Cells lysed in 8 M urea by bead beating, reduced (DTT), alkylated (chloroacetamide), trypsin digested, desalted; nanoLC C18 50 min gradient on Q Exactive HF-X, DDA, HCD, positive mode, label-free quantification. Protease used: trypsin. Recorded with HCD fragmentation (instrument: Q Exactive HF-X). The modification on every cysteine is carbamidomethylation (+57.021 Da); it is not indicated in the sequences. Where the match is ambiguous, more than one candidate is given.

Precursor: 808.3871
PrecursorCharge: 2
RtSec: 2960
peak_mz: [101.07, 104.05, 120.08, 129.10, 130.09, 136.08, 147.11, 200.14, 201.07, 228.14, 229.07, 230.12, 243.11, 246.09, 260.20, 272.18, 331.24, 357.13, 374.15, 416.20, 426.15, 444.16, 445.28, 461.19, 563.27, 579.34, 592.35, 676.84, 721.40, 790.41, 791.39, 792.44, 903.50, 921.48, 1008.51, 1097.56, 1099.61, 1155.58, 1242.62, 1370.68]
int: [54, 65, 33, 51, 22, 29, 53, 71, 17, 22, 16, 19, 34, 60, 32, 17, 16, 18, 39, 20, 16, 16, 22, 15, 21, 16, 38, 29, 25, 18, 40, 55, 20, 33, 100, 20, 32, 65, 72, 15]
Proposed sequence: MNQSFSEAEFNALK
Chance of being right: 0.99
Modifications: none
Elemental formula: C70H106N18O24S
Monoisotopic mass: 1614.7348 Da
Mass error: +15.4 ppm
Bond coverage: 12 of 13
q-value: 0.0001
Stretches of unproven order: M1-N2
Assignments: [(147.11, "y1+"), (260.20, "y2+"), (331.24, "y3+"), (445.28, "y4+"), (592.35, "y5+"), (721.40, "y6+"), (792.44, "y7+"), (921.48, "y8+"), (1008.51, "y9+"), (1155.58, "y10+"), (1242.62, "y11+"), (1370.68, "y12+"), (246.09, "b2+"), (374.15, "b3+"), (461.19, "b4+"), (129.10, "y1-H2O+"), (130.09, "y1-NH3+"), (676.84, "y12-H2O++"), (229.07, "b2-NH3+"), (357.13, "b3-NH3+"), (444.16, "b4-NH3+"), (243.11, "int. NQ"), (101.07, "imm Q"), (104.05, "imm M"), (120.08, "imm F")]